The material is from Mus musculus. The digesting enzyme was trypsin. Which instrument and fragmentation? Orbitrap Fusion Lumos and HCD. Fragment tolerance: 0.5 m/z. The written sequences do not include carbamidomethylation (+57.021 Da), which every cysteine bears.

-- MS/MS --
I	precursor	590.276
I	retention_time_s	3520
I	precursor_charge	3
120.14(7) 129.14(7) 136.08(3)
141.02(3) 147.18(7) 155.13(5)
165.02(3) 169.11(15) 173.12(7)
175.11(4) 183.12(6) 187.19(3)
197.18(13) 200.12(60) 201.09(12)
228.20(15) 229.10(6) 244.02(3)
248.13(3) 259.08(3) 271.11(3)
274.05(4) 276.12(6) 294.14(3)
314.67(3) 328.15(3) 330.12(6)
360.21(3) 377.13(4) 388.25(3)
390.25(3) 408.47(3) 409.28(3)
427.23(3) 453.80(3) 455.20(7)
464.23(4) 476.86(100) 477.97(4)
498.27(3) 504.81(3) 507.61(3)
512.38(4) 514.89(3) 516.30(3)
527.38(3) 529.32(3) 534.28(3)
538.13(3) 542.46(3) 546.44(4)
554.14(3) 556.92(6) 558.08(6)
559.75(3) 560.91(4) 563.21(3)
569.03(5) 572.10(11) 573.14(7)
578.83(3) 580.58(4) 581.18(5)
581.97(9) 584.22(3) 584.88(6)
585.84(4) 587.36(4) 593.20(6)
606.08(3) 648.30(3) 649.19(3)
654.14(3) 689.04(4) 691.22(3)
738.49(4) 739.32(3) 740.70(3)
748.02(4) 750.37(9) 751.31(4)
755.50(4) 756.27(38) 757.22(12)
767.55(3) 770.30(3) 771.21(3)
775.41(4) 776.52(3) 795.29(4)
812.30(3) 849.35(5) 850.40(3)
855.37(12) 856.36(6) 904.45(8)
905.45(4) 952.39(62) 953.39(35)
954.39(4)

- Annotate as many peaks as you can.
  - 294.14: y2 +FK
- 197.18: y3(2+) +V
- 476.86: y8(2+)
- 390.25: b3 +M(+15.99)KN
- 572.10: b9-H2O(2+)

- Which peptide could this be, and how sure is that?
  #1 M(+15.99)KNHECPTFQSVFK (prob. 0.99)